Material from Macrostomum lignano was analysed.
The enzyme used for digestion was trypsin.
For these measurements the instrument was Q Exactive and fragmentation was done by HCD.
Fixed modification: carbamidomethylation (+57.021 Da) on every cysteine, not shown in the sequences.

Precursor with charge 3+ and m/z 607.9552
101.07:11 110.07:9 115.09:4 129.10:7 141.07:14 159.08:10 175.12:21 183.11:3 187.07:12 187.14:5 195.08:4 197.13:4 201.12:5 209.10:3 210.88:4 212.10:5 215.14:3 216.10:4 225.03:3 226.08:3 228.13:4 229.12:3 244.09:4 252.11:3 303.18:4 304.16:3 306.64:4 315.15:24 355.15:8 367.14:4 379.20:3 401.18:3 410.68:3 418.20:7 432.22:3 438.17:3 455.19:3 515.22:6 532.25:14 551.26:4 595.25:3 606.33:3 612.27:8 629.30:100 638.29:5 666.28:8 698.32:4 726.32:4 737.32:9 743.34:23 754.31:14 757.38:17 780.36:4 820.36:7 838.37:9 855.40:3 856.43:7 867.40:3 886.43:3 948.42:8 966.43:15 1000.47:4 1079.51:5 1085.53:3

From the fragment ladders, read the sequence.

The precursor ion at m/z 607.9552 carries charge 3+, so its neutral mass is 1820.844 Da.

y series, C-terminal residue first, counted from water plus a proton (19.018):
y1 175.12: +156.10 = R
y2 304.16: +129.04 = E
y3 418.20: +114.04 = N
y4 532.25: +114.05 = N
y5 629.30: +97.05 = P
y6 743.34: +114.04 = N
y7 856.43: +113.09 = L/I
y9 1085.53: +229.10 = possibly Q + T (order not shown)
From the last y ion to the intact peptide (MH+): 736.32 = a gap (residues unknown)

Reading the b ions from the N-terminus, with a proton (1.007) as the start:
b ion 187.07: +186.06 = possibly W, or A + D, or E + G (order not shown)
b ion 666.28: +479.21 = a gap (residues unknown)
b ion 737.32: +71.04 = A
b ion 838.37: +101.05 = T
b ion 966.43: +128.06 = Q
b ion 1079.51: +113.08 = L/I

That gives <gap 186.06><gap 479.21>ATQLNPNNER; these steps do not settle the rest. L = Leu or Ile.

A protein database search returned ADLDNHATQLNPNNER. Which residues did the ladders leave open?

186.06: AD, 186.064 by calculation
479.21: LDNH, 479.213 by calculation
Whole peptide: calculated 1820.840 Da, measured 1820.844.

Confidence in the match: 99%
Peak identities: {"y5": 629.30, "y5^2+": 315.15, "y6": 743.34, "y1": 175.12, "b9": 966.43, "y4": 532.25, "b2": 187.07, "immonium Q": 101.07, "a2": 159.08, "b8": 838.37, "immonium H": 110.07, "b7": 737.32, "y5-NH3": 612.27, "b6": 666.28, "b9-H2O": 948.42, "y3": 418.20, "y7": 856.43, "b8-H2O": 820.36, "y4-NH3": 515.22, "int(NP)": 212.10, "int(DL-CO)": 201.12, "b10": 1079.51, "a6": 638.29, "int(NE)": 244.09, "int(LN)": 228.13, "int(NE-CO)": 216.10, "int(DNH)": 367.14, "y5-NH3^2+": 306.64, "y6-NH3": 726.32, "int(NE-H2O)": 226.08, "y9": 1085.53, "y15-NH3^2+": 867.40, "int(DNHA)": 438.17, "y2": 304.16, "int(NH)": 252.11, "int(HA)": 209.10, "y3-NH3": 401.18, "int(PNNE)": 455.19, "int(DL)": 229.12, "b8-H2O^2+": 410.68}